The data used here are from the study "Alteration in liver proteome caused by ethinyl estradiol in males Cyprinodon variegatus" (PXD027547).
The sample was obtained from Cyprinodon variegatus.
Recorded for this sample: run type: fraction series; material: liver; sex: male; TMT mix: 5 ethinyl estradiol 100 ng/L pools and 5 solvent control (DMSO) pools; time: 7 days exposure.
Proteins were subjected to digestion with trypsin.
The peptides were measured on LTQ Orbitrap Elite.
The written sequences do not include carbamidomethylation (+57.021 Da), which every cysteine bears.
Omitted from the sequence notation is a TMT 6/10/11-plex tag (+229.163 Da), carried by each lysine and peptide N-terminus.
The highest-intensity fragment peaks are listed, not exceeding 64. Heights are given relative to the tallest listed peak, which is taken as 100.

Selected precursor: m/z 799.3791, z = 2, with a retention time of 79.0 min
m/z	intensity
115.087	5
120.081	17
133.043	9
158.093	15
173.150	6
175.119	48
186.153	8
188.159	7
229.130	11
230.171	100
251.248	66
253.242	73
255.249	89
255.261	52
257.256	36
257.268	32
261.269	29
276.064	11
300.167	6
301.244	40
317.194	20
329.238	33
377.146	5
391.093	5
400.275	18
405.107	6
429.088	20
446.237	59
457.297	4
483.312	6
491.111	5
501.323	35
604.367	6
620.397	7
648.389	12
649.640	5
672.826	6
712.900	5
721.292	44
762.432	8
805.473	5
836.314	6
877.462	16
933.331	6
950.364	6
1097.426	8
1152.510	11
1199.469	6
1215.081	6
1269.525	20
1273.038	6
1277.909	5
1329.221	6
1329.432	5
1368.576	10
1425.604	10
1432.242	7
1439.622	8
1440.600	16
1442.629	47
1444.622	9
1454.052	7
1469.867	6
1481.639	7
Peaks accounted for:
tag ion: 230.171
y4: 446.237
y1: 175.119
y6: 721.292
a1: 301.244
b3: 501.323
b1: 329.238
y3: 317.194
y11: 1269.525
b2: 400.275
immonium F: 120.081
b6: 877.462
y1-NH3: 158.093
b4: 648.389
b8: 1152.510
y2-NH3: 229.130
immonium C(cam): 133.043
b5: 762.432
y9: 1097.426
a4: 620.397
y7: 836.314
CDE internal: 405.107
y8-NH3: 933.331
y8: 950.364
y3-NH3: 300.167
b3-H2O: 483.312
DCD internal: 391.093
FND internal: 377.146
Candidate: VATFNDCDEAAR
Match probability: 99%
Mods: only the fixed ones
Formula: C63[13C]4H105N18[15N]O24S
Explained intensity: 48%
Protein match: Dolichol-phosphate mannosyltransferase subunit 3 (A0A3Q2D810)
Residues: 61-72
Protein's organism: Cyprinodon variegatus
Neutral mass: 1596.744 Da
Residues the ladder does not order: C7-D8